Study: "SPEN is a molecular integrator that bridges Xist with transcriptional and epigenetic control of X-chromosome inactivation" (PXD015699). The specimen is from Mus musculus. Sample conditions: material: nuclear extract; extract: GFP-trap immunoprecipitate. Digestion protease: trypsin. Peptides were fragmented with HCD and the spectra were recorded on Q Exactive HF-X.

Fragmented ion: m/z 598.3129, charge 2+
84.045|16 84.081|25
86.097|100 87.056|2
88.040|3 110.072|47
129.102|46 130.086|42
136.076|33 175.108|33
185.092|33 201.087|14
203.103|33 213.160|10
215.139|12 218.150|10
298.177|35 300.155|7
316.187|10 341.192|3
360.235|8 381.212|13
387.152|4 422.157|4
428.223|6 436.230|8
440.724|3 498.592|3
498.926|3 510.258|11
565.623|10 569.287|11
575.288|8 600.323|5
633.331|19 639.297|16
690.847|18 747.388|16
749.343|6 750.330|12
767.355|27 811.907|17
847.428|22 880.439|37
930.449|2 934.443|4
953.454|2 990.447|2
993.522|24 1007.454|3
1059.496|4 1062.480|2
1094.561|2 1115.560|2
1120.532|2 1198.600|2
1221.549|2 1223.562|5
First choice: TTLLQEEYAK - near certain
Modifications: none
Calculated mass: 1194.6132 Da
Backbone bonds with an ion: 8 of 9
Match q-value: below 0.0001
From protein: Kinetochore protein Nuf2 (Nuf2, Q99P69)
Location: 202-211
Organism: Mus musculus
Observed mass: 1194.611 Da
Explained peaks: 84.045 (Imm-E-H2O), 84.081 (Imm-K-NH3), 86.097 (Imm-L/I), 129.102 (y1-H2O), 130.086 (y1-NH3), 136.076 (Imm-Y), 175.108 (a2), 185.092 (b2-H2O), 203.103 (b2), 215.139 (internal TL), 218.150 (y2), 298.177 (b3-H2O), 316.187 (b3), 381.212 (y3), 387.152 (internal QEE), 422.157 (internal EEY), 440.724 (y7++), 510.258 (y4), 639.297 (y5), 749.343 (y6-H2O), 750.330 (y6-NH3), 767.355 (y6), 880.439 (y7), 993.522 (y8), 1094.561 (y9)